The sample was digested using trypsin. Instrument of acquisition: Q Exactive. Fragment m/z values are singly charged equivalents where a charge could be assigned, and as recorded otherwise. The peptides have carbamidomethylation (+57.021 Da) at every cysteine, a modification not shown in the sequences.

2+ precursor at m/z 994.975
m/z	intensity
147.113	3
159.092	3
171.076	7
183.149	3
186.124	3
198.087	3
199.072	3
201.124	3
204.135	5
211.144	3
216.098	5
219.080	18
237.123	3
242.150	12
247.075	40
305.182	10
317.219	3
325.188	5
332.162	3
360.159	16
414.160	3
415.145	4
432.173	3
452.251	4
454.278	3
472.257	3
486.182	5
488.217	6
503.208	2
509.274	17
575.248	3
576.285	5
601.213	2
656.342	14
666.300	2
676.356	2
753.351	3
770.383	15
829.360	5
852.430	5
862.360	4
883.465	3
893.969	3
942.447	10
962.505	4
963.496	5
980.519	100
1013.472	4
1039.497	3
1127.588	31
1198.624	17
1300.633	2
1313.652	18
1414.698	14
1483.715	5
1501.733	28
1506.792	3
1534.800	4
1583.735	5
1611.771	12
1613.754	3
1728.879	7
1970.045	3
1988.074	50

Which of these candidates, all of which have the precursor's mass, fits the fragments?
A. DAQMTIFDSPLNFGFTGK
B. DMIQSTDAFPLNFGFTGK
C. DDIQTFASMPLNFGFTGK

Answer: B
b and y ions matched to peaks: 9 for A, 19 for B and 9 for C.

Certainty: near certain
Peak identities: 147.113 y1, 183.149 PL-CO internal, 186.124 y2-H2O, 198.087 QS-H2O internal, 204.135 y2, 211.144 PL internal, 216.098 QS internal, 219.080 a2, 242.150 IQ internal, 247.075 b2, 305.182 y3, 325.188 PLN internal, 332.162 a3, 360.159 b3, 432.173 QSTD internal, 452.251 y4, 472.257 FPLN internal, 488.217 b4, 509.274 y5, 575.248 b5, 656.342 y6, 753.351 y7-NH3, 770.383 y7, 862.360 b8, 883.465 y8, 962.505 y9-H2O, 963.496 y9-NH3, 980.519 y9, 1127.588 y10, 1198.624 y11, 1313.652 y12, 1414.698 y13, 1483.715 y14-H2O, 1501.733 y14, 1611.771 y15-H2O